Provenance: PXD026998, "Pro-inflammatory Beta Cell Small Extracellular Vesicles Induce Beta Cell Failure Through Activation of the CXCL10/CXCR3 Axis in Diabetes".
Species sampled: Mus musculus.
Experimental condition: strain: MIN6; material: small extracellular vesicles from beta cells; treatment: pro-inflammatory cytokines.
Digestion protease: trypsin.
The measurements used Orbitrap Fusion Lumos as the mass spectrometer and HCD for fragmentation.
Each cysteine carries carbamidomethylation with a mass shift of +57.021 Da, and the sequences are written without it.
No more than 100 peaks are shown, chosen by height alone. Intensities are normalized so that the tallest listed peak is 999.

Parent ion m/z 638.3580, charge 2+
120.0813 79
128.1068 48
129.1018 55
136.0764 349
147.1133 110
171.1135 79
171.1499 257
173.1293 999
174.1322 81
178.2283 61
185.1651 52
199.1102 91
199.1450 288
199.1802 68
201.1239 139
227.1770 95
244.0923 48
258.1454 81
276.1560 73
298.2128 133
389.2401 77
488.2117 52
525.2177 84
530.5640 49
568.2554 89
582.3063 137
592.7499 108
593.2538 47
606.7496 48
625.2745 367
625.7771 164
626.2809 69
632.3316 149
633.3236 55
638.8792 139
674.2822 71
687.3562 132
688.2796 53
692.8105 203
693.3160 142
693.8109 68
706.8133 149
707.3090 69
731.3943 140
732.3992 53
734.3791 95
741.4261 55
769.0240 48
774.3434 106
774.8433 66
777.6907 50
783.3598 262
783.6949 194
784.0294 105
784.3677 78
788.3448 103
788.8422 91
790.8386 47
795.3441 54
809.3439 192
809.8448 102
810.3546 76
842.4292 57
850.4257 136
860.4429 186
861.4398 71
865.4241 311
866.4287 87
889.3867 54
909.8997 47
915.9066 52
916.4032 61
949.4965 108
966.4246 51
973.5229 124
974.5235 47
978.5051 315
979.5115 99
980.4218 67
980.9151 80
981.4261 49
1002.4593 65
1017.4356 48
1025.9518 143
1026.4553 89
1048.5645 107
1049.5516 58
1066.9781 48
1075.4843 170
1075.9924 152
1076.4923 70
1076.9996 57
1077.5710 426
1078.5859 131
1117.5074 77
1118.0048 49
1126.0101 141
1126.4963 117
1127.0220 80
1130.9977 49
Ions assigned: [(147.1133, "y1 +K"), (734.3791, "y6"), (865.4241, "y7 +M"), (978.5051, "y8 +L"), (1077.5710, "y9 +V"), (199.1450, "b2 +VV"), (298.2128, "b3 +V"), (129.1018, "y1-H2O"), (171.1499, "a2"), (866.4287, "y7 isotope"), (979.5115, "y8 isotope")]
Candidates:
1. VVVLMDLEVMK (confidence 0.99)
Modifications: none | Formula: C57H102N12O16S2 | Monoisotopic mass: 1274.6978 Da | Mass error: +2.8 ppm | Share of listed intensity explained: 19% | Cleavages seen: 5 of 10 | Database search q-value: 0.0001 | Source protein: Replication protein A 70 kDa DNA-binding subunit (Rpa1, Q8VEE4) | Position in protein: 93-103 | Species: Mus musculus | Measured neutral mass: 1274.701 Da | Order not shown by the fragments: D6-M10